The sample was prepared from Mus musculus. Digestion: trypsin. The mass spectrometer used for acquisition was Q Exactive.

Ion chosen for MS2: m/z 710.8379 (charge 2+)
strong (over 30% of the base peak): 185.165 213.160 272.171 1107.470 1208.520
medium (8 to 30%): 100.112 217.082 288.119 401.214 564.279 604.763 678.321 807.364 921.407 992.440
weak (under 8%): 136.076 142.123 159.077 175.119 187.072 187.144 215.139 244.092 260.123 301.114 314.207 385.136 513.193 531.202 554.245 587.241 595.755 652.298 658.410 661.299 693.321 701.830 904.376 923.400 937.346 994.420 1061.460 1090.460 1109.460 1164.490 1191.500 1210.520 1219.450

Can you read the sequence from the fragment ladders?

The neutral mass of the precursor (m/z 710.8379, 2+) is 1419.661 Da.

y series, C-terminal end first, starting from the mass of water plus a proton (19.018):
y1 175.119: +156.101 = R
y2 272.171: +97.052 = P
y3 401.214: +129.043 = E
y4 564.279: +163.065 = Y
y5 678.321: +114.042 = N
y6 807.364: +129.043 = E
y7 921.407: +114.043 = N
y8 992.440: +71.033 = A
y9 1107.470: +115.030 = a gap consistent with D
y10 1208.520: +101.050 = T
Between the last y ion and the whole peptide (MH+): 212.15 = a gap that fits L/I + V (order open)

b series, reading in from the N-terminus, initial value a proton (1.007):
b2 213.160: +212.153 = a gap that fits L/I + V (order open)
b3 314.207: +101.047 = T

What the steps support is <gap 212.153>T<gap 115.030>ANENYEPR; they leave the rest open.

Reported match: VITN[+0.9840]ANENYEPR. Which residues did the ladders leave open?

- VI: calculated 212.152, observed 212.153
- N[+0.9840]: calculated 115.027, observed 115.030
Whole peptide: calculated 1419.663 Da, measured 1419.661.

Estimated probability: 99%
Interpreted peaks: Imm-Y at 136.076, int. N[+0.9840]A-CO at 159.077, y1 at 175.119, a2 at 185.165, int. N[+0.9840]A at 187.072, int. IT-CO at 187.144, b2 at 213.160, int. IT at 215.139, int. TN[+0.9840] at 217.082, int. NE at 244.092, y2 at 272.171, int. TN[+0.9840]A at 288.119, int. N[+0.9840]AN at 301.114, b3 at 314.207, y3 at 401.214, y4 at 564.279, y10-H2O++ at 595.755, y10++ at 604.763, y11-H2O++ at 652.298, y11++ at 661.299, y5 at 678.321, parent-H2O++ at 701.830, y6 at 807.364, y7-NH3 at 904.376, y7 at 921.407, y8 at 992.440, y9 at 1107.470, y10-NH3 at 1191.500, y10 at 1208.520